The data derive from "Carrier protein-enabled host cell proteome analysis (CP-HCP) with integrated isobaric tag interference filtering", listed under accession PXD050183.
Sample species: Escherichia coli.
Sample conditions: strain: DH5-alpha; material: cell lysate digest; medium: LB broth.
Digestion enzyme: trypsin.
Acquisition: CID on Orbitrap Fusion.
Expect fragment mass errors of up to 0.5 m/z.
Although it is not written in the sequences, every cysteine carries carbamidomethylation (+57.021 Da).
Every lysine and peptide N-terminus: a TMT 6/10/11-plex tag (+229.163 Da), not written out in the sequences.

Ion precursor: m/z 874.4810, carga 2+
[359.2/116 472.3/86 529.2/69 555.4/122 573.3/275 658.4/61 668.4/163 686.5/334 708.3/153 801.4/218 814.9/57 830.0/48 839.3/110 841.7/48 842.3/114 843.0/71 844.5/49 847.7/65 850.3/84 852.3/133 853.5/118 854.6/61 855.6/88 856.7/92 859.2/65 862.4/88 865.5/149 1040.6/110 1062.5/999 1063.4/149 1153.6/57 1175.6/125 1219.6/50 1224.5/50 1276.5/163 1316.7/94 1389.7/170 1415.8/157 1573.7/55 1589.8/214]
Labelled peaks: b1 at 359.2 | b2 at 472.3 | b3-H2O at 555.4 | b3 at 573.3 | a4 at 658.4 | b4-H2O at 668.4 | b4 at 686.5 | y6 at 708.3 | parent-H2O^2+ at 865.5 | b7 at 1040.6 | y9 at 1062.5 | y9 isotope at 1063.4 | b8 at 1153.6 | y10 at 1175.6 | b9 at 1224.5 | y11 at 1276.5 | y12 at 1389.7 | b12 at 1573.7
Plausible peptides:
- ELTIPQELAYGER (prob. 0.99)
Modifications: only the fixed ones; Theoretical neutral mass: 1746.9355 Da; Error: +6.8 ppm; Cleavages seen: 8 of 12; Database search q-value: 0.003; Specificity: one end was not made by the enzyme